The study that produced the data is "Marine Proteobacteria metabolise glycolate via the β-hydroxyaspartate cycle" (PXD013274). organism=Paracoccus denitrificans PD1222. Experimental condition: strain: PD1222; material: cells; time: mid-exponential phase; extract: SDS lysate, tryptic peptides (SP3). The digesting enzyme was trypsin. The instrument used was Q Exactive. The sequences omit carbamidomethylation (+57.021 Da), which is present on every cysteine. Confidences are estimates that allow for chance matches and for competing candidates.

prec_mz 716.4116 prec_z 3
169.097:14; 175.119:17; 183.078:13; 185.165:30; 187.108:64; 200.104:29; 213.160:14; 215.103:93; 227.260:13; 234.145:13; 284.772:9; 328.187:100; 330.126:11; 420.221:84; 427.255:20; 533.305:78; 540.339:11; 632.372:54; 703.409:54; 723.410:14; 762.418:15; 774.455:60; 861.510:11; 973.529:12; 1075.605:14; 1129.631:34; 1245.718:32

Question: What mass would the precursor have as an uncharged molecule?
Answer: With 1.00728 as the proton mass, (m/z − 1.00728) × 3 = 2146.213 Da.

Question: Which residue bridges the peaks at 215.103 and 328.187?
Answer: The residue mass of leucine or isoleucine (L/I) is 113.084, which matches the gap of 113.084.

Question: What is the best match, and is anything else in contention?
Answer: DVLVLLDHLGVAQAAVLGTSR
Certainty: very high, 99%

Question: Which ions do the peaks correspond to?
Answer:
y1	175.119
y4	420.221
y5	533.305
y6	632.372
y7	703.409
y8	774.455
y12	1129.631
b2	215.103
b3	328.187
b4	427.255
b5	540.339
b10	1075.605
b12	1245.718
a2	187.108
internal VL-CO	185.165
internal AQ	200.104
internal VL	213.160

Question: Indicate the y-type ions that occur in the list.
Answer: y1, y4, y5, y6, y7, y8 and y12.

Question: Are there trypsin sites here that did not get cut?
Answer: The peptide contains none.